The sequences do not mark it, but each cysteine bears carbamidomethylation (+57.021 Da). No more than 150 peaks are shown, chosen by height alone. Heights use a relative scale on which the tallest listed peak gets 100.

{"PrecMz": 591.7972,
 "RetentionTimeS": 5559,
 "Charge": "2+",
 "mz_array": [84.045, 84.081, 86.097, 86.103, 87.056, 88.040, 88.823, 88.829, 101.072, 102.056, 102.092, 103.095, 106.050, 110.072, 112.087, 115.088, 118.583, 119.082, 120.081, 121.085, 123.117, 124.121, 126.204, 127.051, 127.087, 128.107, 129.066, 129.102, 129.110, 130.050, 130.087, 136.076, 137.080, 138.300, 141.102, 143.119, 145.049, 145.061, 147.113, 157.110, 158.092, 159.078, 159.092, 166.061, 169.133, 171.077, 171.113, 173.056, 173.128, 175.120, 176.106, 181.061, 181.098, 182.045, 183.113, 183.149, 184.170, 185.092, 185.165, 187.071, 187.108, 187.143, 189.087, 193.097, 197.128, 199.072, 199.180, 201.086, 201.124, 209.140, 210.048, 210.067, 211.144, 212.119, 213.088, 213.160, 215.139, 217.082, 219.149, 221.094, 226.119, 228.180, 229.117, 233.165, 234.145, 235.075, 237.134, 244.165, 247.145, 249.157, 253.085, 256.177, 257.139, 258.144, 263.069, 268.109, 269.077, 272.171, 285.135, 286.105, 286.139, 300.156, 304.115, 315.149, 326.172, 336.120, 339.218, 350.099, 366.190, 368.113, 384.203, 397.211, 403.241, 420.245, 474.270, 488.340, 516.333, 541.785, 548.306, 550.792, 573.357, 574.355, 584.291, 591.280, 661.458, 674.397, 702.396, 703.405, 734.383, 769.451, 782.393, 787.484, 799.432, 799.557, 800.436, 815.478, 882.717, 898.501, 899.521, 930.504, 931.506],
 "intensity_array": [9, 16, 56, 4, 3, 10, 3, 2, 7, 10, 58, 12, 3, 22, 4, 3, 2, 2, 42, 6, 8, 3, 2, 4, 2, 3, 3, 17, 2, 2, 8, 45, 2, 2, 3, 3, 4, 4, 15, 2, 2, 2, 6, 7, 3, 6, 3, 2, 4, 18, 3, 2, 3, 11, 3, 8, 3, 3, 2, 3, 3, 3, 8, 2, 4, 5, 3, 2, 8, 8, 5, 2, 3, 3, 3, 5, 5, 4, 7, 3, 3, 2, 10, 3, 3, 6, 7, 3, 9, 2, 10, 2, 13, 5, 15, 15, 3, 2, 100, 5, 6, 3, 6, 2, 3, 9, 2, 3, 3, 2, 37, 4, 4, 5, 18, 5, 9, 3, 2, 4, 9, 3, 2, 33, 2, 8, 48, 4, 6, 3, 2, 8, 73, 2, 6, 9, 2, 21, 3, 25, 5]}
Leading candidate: RVFLGEIDM(ox)S (high)
Chemical formula: C51H83N13O17S
Monoisotopic mass: 1181.5751 Da
Error: +4.0 ppm
Backbone bonds with an ion: 8 of 9
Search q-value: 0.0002
From protein: U5 small nuclear ribonucleoprotein 40 kDa protein (snrp-40.1, Q19211)
Protein's organism: Caenorhabditis elegans
Stretches of unproven order: R1-V2
Assigned peaks: 106.050: y1, 253.085: y2, 368.113: y3, 256.177: b2, 403.241: b3, 516.333: b4, 573.357: b5, 702.396: b6, 815.478: b7, 930.504: b8, 88.040: y1-H2O, 189.087: y2-CH4SO, 235.075: y2-H2O, 304.115: y3-CH4SO, 350.099: y3-H2O, 228.180: a2, 674.397: a6, 787.484: a7, 300.156: internal-LGE, 84.045: imm E-H2O, 86.097: imm L/I, 102.056: imm E, 112.087: imm R-NH3, 120.081: imm F, 121.085: imm F isotope, 703.405: b6 isotope, 931.506: b8 isotope

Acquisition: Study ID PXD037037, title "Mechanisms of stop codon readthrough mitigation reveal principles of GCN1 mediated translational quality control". Species listed for the study: Caenorhabditis elegans and Homo sapiens. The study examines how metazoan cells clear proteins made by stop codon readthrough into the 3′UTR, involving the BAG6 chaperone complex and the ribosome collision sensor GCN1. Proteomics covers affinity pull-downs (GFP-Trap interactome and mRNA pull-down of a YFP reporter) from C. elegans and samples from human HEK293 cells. The protease here was trypsin. Mass spectrometer: Q Exactive HF. Fragmentation method: HCD.